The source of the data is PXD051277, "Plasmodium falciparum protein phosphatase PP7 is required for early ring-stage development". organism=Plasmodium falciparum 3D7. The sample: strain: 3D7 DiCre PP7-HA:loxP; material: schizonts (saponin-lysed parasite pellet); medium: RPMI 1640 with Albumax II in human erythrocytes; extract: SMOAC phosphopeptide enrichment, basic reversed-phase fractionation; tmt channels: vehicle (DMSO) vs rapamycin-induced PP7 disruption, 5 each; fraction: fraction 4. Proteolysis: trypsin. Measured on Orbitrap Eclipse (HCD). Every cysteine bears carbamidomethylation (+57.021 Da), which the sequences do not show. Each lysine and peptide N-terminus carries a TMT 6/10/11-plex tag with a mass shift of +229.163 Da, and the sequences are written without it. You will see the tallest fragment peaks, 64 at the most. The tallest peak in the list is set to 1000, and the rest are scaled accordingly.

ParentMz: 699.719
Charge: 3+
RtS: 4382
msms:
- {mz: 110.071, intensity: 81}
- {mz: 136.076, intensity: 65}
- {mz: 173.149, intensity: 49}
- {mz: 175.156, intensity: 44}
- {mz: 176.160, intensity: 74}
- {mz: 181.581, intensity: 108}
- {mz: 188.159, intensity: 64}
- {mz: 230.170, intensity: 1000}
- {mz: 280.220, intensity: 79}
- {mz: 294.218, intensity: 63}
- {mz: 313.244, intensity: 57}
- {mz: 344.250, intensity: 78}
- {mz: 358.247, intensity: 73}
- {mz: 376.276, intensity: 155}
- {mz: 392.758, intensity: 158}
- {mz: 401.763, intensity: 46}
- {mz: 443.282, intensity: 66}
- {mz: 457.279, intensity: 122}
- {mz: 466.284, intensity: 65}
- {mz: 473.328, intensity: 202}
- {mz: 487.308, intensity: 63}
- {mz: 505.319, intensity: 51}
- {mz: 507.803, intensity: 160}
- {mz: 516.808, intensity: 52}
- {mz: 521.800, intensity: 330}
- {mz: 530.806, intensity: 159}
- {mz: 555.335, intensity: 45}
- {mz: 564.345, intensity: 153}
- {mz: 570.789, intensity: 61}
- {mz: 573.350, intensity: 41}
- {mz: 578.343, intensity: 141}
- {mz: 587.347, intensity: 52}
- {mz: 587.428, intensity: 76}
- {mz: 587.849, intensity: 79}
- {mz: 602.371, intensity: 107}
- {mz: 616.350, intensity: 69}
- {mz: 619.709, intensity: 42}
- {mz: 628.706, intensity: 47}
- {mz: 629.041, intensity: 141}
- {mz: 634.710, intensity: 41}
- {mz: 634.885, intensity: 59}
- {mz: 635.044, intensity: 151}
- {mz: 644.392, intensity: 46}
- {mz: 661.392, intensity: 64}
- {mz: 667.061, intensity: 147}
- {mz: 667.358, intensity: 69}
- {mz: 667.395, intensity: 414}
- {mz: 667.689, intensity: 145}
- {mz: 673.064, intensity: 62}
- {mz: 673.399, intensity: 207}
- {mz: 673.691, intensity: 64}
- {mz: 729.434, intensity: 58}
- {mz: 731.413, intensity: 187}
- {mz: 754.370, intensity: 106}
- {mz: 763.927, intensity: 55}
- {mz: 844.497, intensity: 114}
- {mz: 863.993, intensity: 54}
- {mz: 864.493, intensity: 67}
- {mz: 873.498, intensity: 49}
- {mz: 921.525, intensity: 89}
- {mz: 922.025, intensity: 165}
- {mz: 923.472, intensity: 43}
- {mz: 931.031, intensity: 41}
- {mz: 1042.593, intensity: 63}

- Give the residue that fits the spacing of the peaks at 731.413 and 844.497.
  The residue matching the gap of 113.084 is leucine or isoleucine (L/I), residue mass 113.084.

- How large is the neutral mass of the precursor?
  A neutral mass of 2096.135 Da follows from (m/z − 1.00728) × 3.

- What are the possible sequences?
  1) KQS[+79.9663]EEIIEEKP | very strong

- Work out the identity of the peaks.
  m/z 230.170: tag ion
m/z 521.800: b5-H3PO4++
m/z 473.328: y2+
m/z 731.413: y4+
m/z 392.758: b3-H3PO4++
m/z 667.061: p-H3PO4+++
m/z 578.343: b6-H3PO4++
m/z 457.279: b4-H3PO4++
m/z 844.497: y5+
m/z 602.371: y3+
m/z 587.428: b1+
m/z 358.247: b2++
m/z 616.350: int(EEK)
m/z 1042.593: b5-H3PO4+
m/z 294.218: b1++
m/z 570.789: b5++
m/z 634.885: b7-H3PO4++
m/z 729.434: int(IEEK)
m/z 763.927: b9-H3PO4++